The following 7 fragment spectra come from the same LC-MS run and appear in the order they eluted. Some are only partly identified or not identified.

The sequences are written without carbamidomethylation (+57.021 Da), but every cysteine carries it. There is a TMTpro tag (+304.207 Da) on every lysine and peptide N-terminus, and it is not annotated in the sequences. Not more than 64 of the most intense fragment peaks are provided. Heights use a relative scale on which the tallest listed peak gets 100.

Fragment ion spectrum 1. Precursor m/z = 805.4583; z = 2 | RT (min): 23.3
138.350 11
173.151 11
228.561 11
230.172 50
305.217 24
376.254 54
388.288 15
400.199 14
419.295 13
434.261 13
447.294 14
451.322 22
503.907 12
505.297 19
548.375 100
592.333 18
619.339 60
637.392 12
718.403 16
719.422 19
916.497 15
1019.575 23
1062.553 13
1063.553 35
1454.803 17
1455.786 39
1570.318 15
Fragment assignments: 305.217 is cleaved tag | 376.254 is b1 | 419.295 is a2 | 447.294 is b2 | 451.322 is y1 | 548.375 is y2 | 619.339 is b4 | 718.403 is b5 | 1062.553 is b8
Proposed peptides:
  AAGDVSQEPK: 90%
Theoretical neutral mass: 1608.8968 Da
Source protein: High mobility group nucleosome-binding domain-containing protein 5 (Hmgn5, Q9JL35)

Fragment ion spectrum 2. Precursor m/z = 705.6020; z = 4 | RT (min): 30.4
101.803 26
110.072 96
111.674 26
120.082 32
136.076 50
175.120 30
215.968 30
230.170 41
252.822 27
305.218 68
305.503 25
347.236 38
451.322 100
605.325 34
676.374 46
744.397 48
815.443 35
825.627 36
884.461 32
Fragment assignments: none made
Proposed peptides: unknown

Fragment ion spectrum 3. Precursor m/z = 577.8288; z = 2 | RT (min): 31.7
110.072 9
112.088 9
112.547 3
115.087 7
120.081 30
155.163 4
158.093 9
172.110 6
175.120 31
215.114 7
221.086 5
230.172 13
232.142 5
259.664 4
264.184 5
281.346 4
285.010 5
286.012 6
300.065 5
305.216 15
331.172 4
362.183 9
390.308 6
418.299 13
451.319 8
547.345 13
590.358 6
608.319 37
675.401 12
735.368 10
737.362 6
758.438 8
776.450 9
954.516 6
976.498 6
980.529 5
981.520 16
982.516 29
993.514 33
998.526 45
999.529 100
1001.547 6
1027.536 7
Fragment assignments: 112.088 is imm. R-NH3 | 120.081 is imm. F | 158.093 is y1-NH3 | 175.120 is y1 | 215.114 is y2-NH3 | 232.142 is y2 | 305.216 is cleaved tag | 362.183 is y3-NH3 | 390.308 is a1 | 418.299 is b1 | 547.345 is b2 | 608.319 is y6 | 675.401 is b4 | 737.362 is y7 | 758.438 is b5-H2O | 776.450 is b5 | 980.529 is b7
Proposed peptides:
  IEAGTFGR: 90%
Theoretical neutral mass: 1153.6416 Da
Source protein: Palmitoyltransferase ZDHHC8 (Zdhhc8, Q5Y5T5)

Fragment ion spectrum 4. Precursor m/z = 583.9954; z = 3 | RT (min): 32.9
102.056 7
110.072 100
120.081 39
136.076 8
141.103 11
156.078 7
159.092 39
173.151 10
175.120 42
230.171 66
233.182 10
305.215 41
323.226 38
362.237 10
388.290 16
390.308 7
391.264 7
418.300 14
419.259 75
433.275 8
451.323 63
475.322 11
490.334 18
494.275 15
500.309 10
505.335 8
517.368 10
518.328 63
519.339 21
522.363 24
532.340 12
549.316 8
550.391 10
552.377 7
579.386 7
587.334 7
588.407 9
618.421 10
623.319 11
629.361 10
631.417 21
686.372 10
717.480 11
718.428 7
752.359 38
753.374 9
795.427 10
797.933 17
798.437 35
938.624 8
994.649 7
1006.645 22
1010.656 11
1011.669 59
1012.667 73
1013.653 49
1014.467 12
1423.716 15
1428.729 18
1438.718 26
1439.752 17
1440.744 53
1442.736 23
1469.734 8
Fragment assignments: none made
Proposed peptides: no peptide assigned

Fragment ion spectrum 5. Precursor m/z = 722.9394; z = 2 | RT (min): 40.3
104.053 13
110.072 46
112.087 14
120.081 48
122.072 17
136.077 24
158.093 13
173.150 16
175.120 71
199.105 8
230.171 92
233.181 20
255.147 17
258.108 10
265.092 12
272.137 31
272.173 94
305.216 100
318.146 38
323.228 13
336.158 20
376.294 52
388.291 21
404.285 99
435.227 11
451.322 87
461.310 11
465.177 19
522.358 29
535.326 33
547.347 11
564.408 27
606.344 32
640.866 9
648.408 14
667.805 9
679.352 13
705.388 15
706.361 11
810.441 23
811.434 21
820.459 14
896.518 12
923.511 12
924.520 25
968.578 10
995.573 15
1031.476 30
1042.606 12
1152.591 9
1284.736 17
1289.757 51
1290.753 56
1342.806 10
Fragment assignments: 120.081 is imm. F | 305.216 is cleaved tag | 376.294 is a1 | 404.285 is b1 | 451.322 is y1 | 522.358 is y2 | 606.344 is b3 | 810.441 is b5 | 923.511 is b6
Proposed peptides:
  VSDFGLAK: 55%

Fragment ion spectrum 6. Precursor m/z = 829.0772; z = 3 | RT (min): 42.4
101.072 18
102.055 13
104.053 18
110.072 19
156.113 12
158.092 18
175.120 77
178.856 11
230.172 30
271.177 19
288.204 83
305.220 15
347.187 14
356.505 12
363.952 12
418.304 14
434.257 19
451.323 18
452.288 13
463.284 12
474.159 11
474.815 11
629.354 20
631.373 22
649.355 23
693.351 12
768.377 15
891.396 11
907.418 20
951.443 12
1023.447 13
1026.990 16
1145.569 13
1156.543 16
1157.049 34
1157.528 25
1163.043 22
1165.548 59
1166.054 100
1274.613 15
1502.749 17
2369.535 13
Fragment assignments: 101.072 is imm. Q | 102.055 is imm. E | 104.053 is imm. M | 158.092 is y1-NH3 | 175.120 is y1 | 271.177 is y2-NH3 | 288.204 is y2 | 434.257 is b1 | 693.351 is b3 | 768.377 is y12++ | 907.418 is y7 | 1274.613 is y10-NH3
Proposed peptides:
  EMQQEMLLRDEETMELR: 90%
Theoretical neutral mass: 2484.1983 Da
Source protein: Kinesin-like protein KIF3C (Kif3c, O35066)

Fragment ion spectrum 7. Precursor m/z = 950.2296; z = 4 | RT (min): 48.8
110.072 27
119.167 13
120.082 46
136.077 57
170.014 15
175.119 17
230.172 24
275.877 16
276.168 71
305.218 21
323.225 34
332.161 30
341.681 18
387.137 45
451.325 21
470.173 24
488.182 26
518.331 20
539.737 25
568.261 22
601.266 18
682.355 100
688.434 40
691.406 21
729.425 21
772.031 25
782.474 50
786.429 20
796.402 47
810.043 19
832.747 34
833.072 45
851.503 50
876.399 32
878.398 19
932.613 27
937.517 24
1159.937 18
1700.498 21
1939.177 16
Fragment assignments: 110.072 is imm. H | 136.077 is imm. Y | 175.119 is y1 | 276.168 is y2 | 305.218 is cleaved tag | 341.681 is y6++ | 518.331 is b2 | 682.355 is y6 | 688.434 is b4 | 772.031 is b17+++ | 796.402 is y7 | 851.503 is b5
Proposed peptides:
  VNLGYLQDEMNDHHQNTLSYVLINPPPDTR: 90%
Theoretical neutral mass: 3796.8804 Da
Source protein: Potassium channel subfamily T member 1 (Kcnt1, Q6ZPR4)

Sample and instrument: The origin of the sample is Mus musculus. enzyme=trypsin. Source instrument: Orbitrap Fusion Lumos.